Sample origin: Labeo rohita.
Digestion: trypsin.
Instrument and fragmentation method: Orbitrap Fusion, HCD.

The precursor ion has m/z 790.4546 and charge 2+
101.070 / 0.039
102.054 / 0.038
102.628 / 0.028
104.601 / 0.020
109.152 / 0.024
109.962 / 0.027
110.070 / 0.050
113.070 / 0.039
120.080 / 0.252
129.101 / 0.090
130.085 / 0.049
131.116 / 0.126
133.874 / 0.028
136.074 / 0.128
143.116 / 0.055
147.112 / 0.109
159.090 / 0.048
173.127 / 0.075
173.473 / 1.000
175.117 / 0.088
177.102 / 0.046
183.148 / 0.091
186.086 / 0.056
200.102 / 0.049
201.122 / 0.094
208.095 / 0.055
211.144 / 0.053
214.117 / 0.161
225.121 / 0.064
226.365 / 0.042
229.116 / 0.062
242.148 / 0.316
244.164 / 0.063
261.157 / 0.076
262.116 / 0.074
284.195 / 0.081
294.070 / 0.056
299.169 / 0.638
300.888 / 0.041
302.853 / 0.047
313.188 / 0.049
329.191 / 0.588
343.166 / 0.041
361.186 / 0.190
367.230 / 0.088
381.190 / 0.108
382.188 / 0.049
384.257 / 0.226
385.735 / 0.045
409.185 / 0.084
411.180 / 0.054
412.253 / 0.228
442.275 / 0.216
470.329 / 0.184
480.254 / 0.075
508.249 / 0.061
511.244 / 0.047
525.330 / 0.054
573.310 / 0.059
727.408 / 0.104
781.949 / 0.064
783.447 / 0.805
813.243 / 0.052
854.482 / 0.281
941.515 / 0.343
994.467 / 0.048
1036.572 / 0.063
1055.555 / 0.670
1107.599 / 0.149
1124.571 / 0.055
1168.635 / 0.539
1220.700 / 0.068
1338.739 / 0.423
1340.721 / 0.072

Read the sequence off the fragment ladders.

The neutral mass is 1578.895 Da for the 2+ precursor at m/z 790.4546.

y ladder (C-terminus first), start = water + proton (19.018):
y1 175.117: +156.099 = R
y3 329.191: +154.074 = possibly G + P
y4 442.275: +113.084 = L/I
y5 573.310: +131.035 = M
y7 783.447: +210.137 = possibly L/I + P
y8 854.482: +71.035 = A
y9 941.515: +87.033 = S
y10 1055.555: +114.040 = N
y11 1168.635: +113.080 = L/I
y13 1338.739: +170.104 = possibly A + V, or G + L/I
The gap from the last y ion to the whole peptide (MH+) is 241.16, which corresponds to possibly K + L/I

b ladder, starting at 1.007 for a proton, read from the N-terminus:
b2 242.148: +241.141 = possibly L/I + Q
b3 299.169: +57.021 = G
b4 412.253: +113.084 = L/I
b5 525.330: +113.077 = L/I

The steps fix <241.141>GLLNSA<210.137>ML<154.074>R, where a mass stands for residues that they leave open. Each L may be isoleucine.

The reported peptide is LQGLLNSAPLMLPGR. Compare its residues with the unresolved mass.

- LQ: calculated 241.143, observed 241.141
- PL: calculated 210.137, observed 210.137
- PG: calculated 154.074, observed 154.074
The peptide's calculated mass is 1578.892 Da.

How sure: firm
Matched peaks:
101.070,imm. Q
175.117,y1
183.148,int. PL-CO
186.086,int. QG
211.144,int. PL
225.121,b2-NH3
242.148,b2
284.195,int. GLL
299.169,b3
329.191,y3
384.257,a4
412.253,b4
442.275,y4
525.330,b5
573.310,y5
783.447,y7
854.482,y8
941.515,y9
1055.555,y10
1168.635,y11
1338.739,y13